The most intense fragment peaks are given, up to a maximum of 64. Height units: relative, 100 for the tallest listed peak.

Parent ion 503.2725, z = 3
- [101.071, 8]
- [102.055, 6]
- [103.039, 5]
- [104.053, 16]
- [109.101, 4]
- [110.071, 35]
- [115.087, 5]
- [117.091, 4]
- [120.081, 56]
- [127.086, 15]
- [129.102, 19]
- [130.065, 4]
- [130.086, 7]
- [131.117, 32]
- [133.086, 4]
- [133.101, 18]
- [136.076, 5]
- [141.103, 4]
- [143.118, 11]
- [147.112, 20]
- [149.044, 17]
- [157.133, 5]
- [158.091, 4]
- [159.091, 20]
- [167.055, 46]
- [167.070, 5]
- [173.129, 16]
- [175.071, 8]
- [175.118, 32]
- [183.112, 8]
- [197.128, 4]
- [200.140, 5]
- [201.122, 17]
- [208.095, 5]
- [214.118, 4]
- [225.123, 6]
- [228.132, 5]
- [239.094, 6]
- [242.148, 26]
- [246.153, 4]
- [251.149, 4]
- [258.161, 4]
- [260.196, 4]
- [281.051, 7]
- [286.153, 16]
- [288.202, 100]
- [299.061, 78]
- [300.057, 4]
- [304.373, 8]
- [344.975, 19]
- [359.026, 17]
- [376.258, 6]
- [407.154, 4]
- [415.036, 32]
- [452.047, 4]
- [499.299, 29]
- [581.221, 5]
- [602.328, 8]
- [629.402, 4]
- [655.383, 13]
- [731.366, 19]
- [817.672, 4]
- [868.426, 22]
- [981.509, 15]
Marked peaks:
175.12,y1 +R
288.20,y2 +L
602.33,y5 +QAD
731.37,y6 +E
868.43,y7 +H
981.51,y8 +L
242.15,b2 +IQ
158.09,y1-NH3
225.12,b2-NH3
101.07,imm Q
102.06,imm E
110.07,imm H
159.09,imm W
Potential peptides: {"IQVWLHEQADLR": "almost certain, 99%"}
Formula: C68H106N20O19
Theoretical neutral mass: 1506.7943 Da
Intensity explained: 32%
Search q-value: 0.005
From protein: Small nuclear ribonucleoprotein E (PCOR1329_LOCUS85101, A0ABN9YE81)
Location: 29-40
Observed mass: 1506.796 Da
Order taken from the database: I1-Q2, V3-W4, Q8-D10

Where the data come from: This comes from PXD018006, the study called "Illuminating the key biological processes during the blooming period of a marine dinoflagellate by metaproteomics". The biological material was derived from Prorocentrum donghaiense. The sample: material: cells (field phytoplankton); setting: coastal sea, dinoflagellate bloom area; extract: tryptic peptides, high-pH reversed-phase fraction. Enzyme: trypsin. The mass spectrometer used was Q Exactive HF, with HCD as the fragmentation method.